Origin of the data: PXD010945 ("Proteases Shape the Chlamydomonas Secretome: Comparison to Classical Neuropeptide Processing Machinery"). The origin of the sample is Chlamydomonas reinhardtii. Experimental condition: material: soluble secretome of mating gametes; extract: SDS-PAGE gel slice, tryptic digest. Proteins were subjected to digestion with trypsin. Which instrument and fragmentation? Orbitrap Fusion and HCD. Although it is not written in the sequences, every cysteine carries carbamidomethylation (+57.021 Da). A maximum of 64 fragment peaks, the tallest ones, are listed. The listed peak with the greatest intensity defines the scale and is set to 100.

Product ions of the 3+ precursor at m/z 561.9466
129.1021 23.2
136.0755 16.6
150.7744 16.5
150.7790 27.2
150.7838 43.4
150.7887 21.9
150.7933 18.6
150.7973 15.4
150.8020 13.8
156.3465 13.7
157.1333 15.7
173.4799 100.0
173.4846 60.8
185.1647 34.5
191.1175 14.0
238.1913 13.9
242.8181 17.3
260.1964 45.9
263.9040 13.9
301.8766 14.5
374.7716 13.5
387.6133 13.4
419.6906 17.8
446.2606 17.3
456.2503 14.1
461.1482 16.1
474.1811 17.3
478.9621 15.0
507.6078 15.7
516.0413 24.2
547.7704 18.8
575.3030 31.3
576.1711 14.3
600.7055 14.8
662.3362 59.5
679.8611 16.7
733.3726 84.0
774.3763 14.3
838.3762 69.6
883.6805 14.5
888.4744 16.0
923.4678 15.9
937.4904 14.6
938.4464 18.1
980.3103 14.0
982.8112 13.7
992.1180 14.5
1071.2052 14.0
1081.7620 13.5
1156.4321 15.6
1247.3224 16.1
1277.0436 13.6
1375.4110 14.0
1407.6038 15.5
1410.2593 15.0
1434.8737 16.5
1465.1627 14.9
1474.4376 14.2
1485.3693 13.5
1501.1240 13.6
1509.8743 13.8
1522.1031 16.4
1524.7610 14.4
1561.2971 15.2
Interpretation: KYM[+15.9949]IDNGLASEADIK, good, 90%
Modified residues: oxidation on M3
Formula: C72H118N18O26S
Error: -0.3 ppm
Explained intensity: 28%
Backbone bonds with an ion: 6 of 14
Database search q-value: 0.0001
Stretches of unproven order: K1-G7, A12-D13, I14-K15
Marked peaks: 733.3726 y7 | 838.3762 b7 | 662.3362 y6 | 260.1964 y2 | 575.3030 y5 | 129.1021 y1-H2O | 419.6906 b7++ | 446.2606 y4 | 136.0755 imm Y | 1407.6038 b13-NH3 | 774.3763 b7-CH4SO